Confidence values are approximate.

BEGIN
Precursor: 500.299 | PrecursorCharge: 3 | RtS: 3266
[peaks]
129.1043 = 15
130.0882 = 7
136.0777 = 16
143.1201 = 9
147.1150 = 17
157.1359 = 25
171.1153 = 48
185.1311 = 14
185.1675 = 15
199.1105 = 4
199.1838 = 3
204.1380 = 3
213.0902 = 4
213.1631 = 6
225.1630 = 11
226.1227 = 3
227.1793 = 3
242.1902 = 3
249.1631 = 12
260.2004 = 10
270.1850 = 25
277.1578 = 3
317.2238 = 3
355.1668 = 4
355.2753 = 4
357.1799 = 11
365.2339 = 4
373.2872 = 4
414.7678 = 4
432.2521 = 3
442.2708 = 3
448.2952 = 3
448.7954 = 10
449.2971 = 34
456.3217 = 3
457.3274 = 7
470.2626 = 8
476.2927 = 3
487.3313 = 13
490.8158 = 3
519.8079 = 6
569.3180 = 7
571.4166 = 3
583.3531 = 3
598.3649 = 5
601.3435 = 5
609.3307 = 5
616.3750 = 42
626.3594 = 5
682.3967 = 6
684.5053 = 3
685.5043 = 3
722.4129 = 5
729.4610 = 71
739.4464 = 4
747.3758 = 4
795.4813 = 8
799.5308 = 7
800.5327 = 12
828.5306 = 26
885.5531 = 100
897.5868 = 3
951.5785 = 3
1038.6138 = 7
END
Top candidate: ALLYSGVILHDLGK
Est. probability: 99%
PTMs: none
Chemical formula: C70H115N17O19
Calculated monoisotopic mass: 1497.8555 Da
Cleavages seen: 11 of 13
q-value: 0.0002
Precursor neutral mass: 1497.875 Da
Ions assigned: y1 +K = 147.12, y2 +G = 204.14, y3 +L = 317.22, y4 +D = 432.25, y5 +H = 569.32, y6 +L = 682.40, y7 +I = 795.48, y9 +GV = 951.58, y9²⁺ = 476.29, y10 +S = 1038.61, y10²⁺ = 519.81, y11²⁺ +Y = 601.34, b2 +AL = 185.13, y1-H2O = 129.10, y1-NH3 = 130.09, a2 = 157.14, immonium Y = 136.08
Likely also present: IGVIENLLK [z=2] - b2 = 171.12, y2 = 260.20, b3 = 270.19, y3 = 373.29, y4 = 487.33, y5 = 616.38, b6 = 626.36, y6 = 729.46, b7 = 739.45, y7 = 828.53, y8 = 885.55

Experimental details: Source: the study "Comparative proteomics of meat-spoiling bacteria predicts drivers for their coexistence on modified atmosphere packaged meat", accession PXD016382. Proteins were digested with trypsin. Instrument: Q Exactive HF-X; fragmentation: HCD.